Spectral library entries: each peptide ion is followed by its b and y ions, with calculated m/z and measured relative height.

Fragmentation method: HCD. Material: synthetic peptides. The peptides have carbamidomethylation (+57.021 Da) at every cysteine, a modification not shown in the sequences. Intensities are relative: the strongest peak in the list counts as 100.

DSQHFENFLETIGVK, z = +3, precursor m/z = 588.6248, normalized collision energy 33
147.113, 26% "y1"
203.066, 4% "b2"
246.181, 7% "y2"
303.203, 42% "y3"
416.287, 20% "y4"
468.184, 19% "b4"
503.207, 9% "b8^2"
517.334, 40% "y5"
615.252, 19% "b5"
646.377, 100% "y6"
744.295, 25% "b6"
759.461, 54% "y7"
858.338, 66% "b7"
906.529, 7% "y8"
1005.406, 47% "b8"
1118.490, 5% "b9"

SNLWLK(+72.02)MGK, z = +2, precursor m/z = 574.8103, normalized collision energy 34
147.113, 100% "y1"
202.082, 53% "b2"
204.134, 20% "y2"
315.166, 20% "b3"
335.175, 23% "y3"
535.291, 21% "y4"
648.375, 36% "y5"
834.454, 36% "y6"
947.538, 12% "y7"

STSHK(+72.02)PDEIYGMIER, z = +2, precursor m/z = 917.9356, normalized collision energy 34
175.119, 18% "y1"
304.162, 2% "y2"
413.178, 22% "b4"
417.246, 2% "y3"
605.308, 3% "y5"
613.294, 22% "b5"
711.850, 1% "y11^2"
768.371, 6% "y6"
780.380, 3% "y12^2"
881.455, 6% "y7"
1010.498, 16% "y8"
1125.525, 5% "y9"
1222.577, 100% "y10"
1230.564, 2% "b10"
1422.693, 16% "y11"

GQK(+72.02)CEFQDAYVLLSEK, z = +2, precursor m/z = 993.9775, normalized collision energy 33
147.113, 25% "y1"
186.087, 32% "b2"
276.155, 16% "y2"
363.187, 100% "y3"
386.203, 96% "b3"
476.271, 72% "y4"
589.356, 79% "y5"
688.424, 32% "y6"
822.345, 5% "b6"
851.487, 28% "y7"
922.524, 25% "y8"
1037.551, 39% "y9"
1165.610, 33% "y10"
1312.678, 35% "y11"
1441.721, 26% "y12"